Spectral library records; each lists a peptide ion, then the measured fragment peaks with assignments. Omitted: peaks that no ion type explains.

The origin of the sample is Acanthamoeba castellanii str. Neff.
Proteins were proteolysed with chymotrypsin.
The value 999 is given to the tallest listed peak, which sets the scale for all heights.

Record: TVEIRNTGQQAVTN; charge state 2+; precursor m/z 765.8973
101.070,"193" <imm Q>
133.061,"511" <y1>
143.118,"40" <AV-CO internal>
171.113,"43" <AV internal>
173.128,"999" <a2>
200.103,"42" <QA internal>
201.124,"680" <b2>
216.098,"137" <y2-H2O>
217.082,"355" <y2-NH3>
234.108,"894" <y2>
272.161,"57" <AVT internal>
299.172,"56" <QAV internal>
315.166,"36" <y3-H2O>
330.166,"181" <b3>
599.352,"85" <b5>
713.395,"56" <b6>
786.443,"32" <a7>
814.439,"101" <b7>
871.467,"164" <b8>
971.531,"93" <a9>
981.506,"103" <b9-H2O>
999.521,"829" <b9>
1099.583,"239" <a10>
1127.582,"588" <b10>
1170.621,"497" <a11>
1198.618,"594" <b11>
1269.693,"527" <a12>
1297.680,"105" <b12>
Confidence: 99%